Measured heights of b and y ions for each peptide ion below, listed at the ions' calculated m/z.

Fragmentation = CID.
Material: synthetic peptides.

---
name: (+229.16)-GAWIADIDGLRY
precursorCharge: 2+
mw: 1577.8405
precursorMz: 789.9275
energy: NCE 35
MZ: [843.456, 736.399, 1071.567, 508.288, 657.392, 544.308, 728.429, 922.463, 358.229, 699.391, 956.540, 1035.547, 611.317, 1128.589, 1221.626, 851.426, 623.315, 287.192, 518.277, 646.835, 1241.673, 1292.663, 338.182, 426.217, 451.266]
rel: [999, 819, 789, 779, 260, 240, 170, 150, 130, 110, 110, 100, 90, 80, 80, 70, 60, 50, 30, 30, 30, 30, 10, 10, 10]
label: ["b6", "y6", "b8", "y4", "b4", "b3", "b5", "y8", "b2", "b11^2", "b7", "y9", "y10^2", "b9", "y10", "y7", "y5", "b1", "y9^2", "y11^2", "b10", "y11", "y2", "y7^2", "y3"]

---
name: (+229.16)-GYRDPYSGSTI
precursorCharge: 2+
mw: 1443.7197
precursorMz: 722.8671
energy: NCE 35
MZ: [657.320, 606.356, 563.280, 534.769, 981.499, 1212.585, 491.253, 233.150, 450.255, 1125.553, 464.235, 1068.531, 409.722, 1158.543, 287.192, 995.479, 627.298, 839.378, 320.182, 1313.632, 377.203, 818.436]
rel: [999, 804, 287, 195, 138, 138, 126, 103, 92, 92, 69, 69, 57, 57, 46, 46, 34, 34, 23, 23, 11, 11]
label: ["b10^2", "b3", "b8^2", "b7^2", "b6", "b9", "b6^2", "y2", "b2", "b8", "y5", "b7", "b5^2", "y10", "b1", "y9", "y6", "y8", "y3", "b10", "y4", "b5"]

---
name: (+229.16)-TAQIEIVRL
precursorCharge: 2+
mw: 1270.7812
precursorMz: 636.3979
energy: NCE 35
MZ: [772.440, 570.851, 500.355, 885.524, 941.578, 530.314, 984.593, 643.398, 742.482, 870.541, 331.218, 387.271, 402.255, 629.398, 288.203]
rel: [999, 899, 549, 430, 360, 300, 240, 160, 150, 150, 120, 100, 90, 90, 30]
label: ["b5", "b8^2", "y4", "b6", "y8", "b3", "b7", "b4", "y6", "y7", "b1", "y3", "b2", "y5", "y2"]

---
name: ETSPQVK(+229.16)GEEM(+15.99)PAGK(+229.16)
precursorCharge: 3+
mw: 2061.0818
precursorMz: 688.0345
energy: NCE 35
MZ: [601.387, 710.897, 657.841, 433.297, 731.358, 301.197, 748.422, 760.431, 376.276, 872.987, 877.465, 504.334, 642.309, 374.715, 815.403, 1063.529, 593.319, 916.503, 500.287, 999.567, 439.236, 528.798, 532.268, 779.885, 415.182, 503.757, 543.241, 824.461, 843.914, 967.027, 1185.631, 231.098, 1006.508, 1056.589, 1314.674, 1461.709]
rel: [999, 300, 270, 260, 250, 200, 170, 140, 110, 110, 110, 100, 100, 80, 80, 80, 70, 60, 50, 50, 40, 40, 40, 40, 30, 30, 30, 30, 30, 30, 30, 20, 20, 20, 20, 10]
label: ["y4", "y9^2", "b10^2", "y2", "b11^2", "y4^2", "y5", "y10^2", "y1", "y12^2", "y6", "y3", "b6", "y5^2", "b13^2", "y8", "b9^2", "y13^2", "b7^2", "b7", "y6^2", "b8^2", "y8^2", "b12^2", "b4", "y7^2", "b5", "y11^2", "b14^2", "y14^2", "b9", "b2", "y7", "b8", "b10", "b11"]

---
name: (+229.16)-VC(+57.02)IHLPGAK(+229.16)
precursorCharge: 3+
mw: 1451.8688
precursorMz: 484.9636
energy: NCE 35
MZ: [370.210, 601.387, 426.752, 602.353, 852.496, 504.334, 739.412, 357.739, 447.313, 376.276, 539.307, 714.471, 475.278, 503.789]
rel: [999, 819, 500, 300, 130, 110, 100, 70, 40, 30, 20, 20, 10, 10]
label: ["b4^2", "y4", "b5^2", "b3", "b5", "y3", "b4", "y5^2", "y2", "y1", "b8^2", "y5", "b6^2", "b7^2"]

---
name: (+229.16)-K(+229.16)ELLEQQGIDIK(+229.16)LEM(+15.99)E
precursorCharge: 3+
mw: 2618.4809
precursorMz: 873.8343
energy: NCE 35
MZ: [806.969, 692.914, 749.456, 1042.140, 664.403, 600.374, 1122.591, 1163.203, 536.344, 1098.682, 1007.564, 537.222, 894.480, 1199.740, 1292.697, 471.823, 1071.681, 358.739, 942.639, 415.281, 829.555, 863.511, 587.428, 1235.675, 1327.799, 295.096, 716.471, 1236.721, 1384.820, 1420.755]
rel: [999, 603, 437, 354, 333, 312, 229, 229, 187, 187, 166, 146, 146, 146, 146, 125, 125, 83, 83, 62, 62, 62, 42, 42, 42, 21, 21, 21, 21, 21]
label: ["b10^2", "b8^2", "b9^2", "b12^2", "b7^2", "b6^2", "y7", "b14^2", "b5^2", "b13^2", "y6", "y4", "y5", "b6", "y9", "b4^2", "b5", "b2^2", "b4", "b3^2", "b3", "b11^2", "b1", "y8", "b7", "y2", "b2", "b15^2", "b8", "y10"]

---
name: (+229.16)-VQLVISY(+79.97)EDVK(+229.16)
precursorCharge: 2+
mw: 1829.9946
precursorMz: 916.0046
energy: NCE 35
MZ: [475.344, 1356.665, 669.450, 1162.559, 376.276, 782.534, 570.381, 1049.475, 457.297, 1455.733, 1261.628, 329.239, 869.566, 1374.712, 590.371, 962.443, 1241.638, 719.414, 751.889, 1112.595, 1502.771, 687.860, 525.241, 631.318, 481.725, 581.783]
rel: [999, 959, 899, 809, 689, 559, 539, 480, 440, 360, 310, 220, 200, 200, 170, 150, 120, 100, 80, 50, 50, 40, 20, 20, 10, 10]
label: ["y2", "b9", "b4", "y7", "y1", "b5", "b3", "y6", "b2", "b10", "y8", "b1", "b6", "y9", "y3", "y5", "b8", "y4", "y10^2", "b7", "y10", "y9^2", "y6^2", "y8^2", "y5^2", "y7^2"]